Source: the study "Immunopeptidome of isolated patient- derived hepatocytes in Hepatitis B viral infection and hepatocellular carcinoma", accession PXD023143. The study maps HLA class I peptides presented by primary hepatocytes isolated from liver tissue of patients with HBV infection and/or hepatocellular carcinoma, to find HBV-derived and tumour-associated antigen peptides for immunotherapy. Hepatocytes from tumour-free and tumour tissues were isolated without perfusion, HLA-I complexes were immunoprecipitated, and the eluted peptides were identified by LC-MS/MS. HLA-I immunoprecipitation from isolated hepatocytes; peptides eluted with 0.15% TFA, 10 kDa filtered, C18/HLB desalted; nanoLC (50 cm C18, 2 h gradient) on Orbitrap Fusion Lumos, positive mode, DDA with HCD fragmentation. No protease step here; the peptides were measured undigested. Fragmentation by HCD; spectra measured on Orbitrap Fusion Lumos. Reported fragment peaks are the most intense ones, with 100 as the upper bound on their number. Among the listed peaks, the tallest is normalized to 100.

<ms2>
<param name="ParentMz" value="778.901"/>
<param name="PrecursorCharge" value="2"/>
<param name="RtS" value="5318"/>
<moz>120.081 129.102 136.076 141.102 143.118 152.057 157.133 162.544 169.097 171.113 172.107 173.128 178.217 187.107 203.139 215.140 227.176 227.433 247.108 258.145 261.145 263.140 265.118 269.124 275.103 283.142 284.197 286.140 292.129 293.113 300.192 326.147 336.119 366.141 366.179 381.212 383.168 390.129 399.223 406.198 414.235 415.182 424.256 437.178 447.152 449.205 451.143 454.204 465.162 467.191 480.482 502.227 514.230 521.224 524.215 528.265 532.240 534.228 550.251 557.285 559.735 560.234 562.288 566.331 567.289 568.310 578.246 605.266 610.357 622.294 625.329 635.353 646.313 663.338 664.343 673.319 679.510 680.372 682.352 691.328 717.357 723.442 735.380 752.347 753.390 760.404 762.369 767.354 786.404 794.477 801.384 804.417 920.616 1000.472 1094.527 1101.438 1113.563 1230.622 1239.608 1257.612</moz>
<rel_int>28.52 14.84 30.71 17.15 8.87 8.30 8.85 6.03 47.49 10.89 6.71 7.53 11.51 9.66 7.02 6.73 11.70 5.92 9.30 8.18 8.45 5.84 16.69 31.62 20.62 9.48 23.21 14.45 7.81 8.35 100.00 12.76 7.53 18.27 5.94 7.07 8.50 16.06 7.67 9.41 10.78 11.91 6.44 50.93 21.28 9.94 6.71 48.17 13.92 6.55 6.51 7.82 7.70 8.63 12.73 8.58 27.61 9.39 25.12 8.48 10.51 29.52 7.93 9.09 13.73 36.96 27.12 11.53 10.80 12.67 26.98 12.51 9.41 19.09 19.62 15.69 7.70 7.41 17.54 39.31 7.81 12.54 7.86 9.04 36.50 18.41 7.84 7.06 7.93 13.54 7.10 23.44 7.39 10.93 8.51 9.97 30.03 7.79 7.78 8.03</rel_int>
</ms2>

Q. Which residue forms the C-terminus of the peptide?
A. Leucine or isoleucine, L/I.

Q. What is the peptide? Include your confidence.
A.
1. EYDGILIAGGPGNPAL (prob. 0.99)

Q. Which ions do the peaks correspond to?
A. 203.14 [y2] | 300.19 [y3] | 414.24 [y4] | 568.31 [y6] | 625.33 [y7] | 682.35 [y8] | 753.39 [y9] | 293.11 [b2] | 465.16 [b4] | 578.25 [b5] | 691.33 [b6] | 804.42 [b7] | 1257.61 [b13] | 275.10 [b2-H2O] | 390.13 [b3-H2O] | 447.15 [b4-H2O] | 560.23 [b5-H2O] | 673.32 [b6-H2O] | 786.40 [b7-H2O] | 1239.61 [b13-H2O] | 265.12 [a2] | 550.25 [a5] | 663.34 [a6] | 269.12 [internal PGN] | 283.14 [internal NPA] | 284.20 [internal GIL] | 286.14 [internal DGI] | 326.15 [internal GPGN] | 336.12 [internal YDG] | 366.18 [internal PGNP] | 399.22 [internal DGIL] | 449.21 [internal YDGI] | 136.08 [imm. Y]

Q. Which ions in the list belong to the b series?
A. b2, b4, b5, b6, b7 and b13.